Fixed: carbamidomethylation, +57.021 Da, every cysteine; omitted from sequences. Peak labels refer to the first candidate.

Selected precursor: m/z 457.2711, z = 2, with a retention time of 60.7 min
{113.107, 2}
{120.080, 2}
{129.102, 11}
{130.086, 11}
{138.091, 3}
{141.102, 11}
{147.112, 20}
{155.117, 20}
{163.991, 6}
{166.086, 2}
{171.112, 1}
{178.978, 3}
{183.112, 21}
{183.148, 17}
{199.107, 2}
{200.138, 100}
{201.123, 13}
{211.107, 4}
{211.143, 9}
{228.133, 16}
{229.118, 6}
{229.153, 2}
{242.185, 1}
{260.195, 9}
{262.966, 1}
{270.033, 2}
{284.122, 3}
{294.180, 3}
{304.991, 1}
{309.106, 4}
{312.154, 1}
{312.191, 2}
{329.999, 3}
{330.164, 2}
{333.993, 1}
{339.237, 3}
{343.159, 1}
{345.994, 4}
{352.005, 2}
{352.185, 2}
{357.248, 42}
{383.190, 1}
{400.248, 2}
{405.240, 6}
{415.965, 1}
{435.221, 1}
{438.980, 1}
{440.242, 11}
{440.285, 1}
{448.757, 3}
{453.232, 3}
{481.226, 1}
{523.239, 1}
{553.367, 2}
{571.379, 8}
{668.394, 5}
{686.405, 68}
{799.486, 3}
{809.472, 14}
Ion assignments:
y(1)-H2O	129.102
y(1)-NH3	130.086
y(1)	147.112
int TP-CO	171.112
int PL-CO	183.148
int TP	199.107
a(2)	200.138
int ID-CO	201.123
b(2)-NH3	211.107
int PL	211.143
b(2)	228.133
int ID	229.118
y(2)-H2O	242.185
y(2)	260.195
int LTP-H2O	294.180
int DLT-H2O	312.154
int LTP	312.191
int DLT	330.164
y(3)-H2O	339.237
b(3)	343.159
y(3)	357.248
y(7) 2+	400.248
y(4)-H2O	440.285
precursor-NH3 2+	448.757
y(5)-H2O	553.367
y(5)	571.379
y(6)-H2O	668.394
y(6)	686.405
y(7)	799.486
Top candidate: NIDLTPLK [very high, 99%]
PTMs: none | Share of listed intensity explained: 73% | Bond coverage: 6 of 7 | Species: Brugia malayi | Precursor neutral mass: 912.528 Da | Stretches of unproven order: L4-T5

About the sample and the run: The sample was taken from Brugia malayi. Sample details: material: whole worms; time: adult female; treatment: PNGase F deglycosylation in 18O water; extract: total tryptic peptides (no enrichment). The digesting enzyme was trypsin. Spectra from Q Exactive, fragmentation method HCD.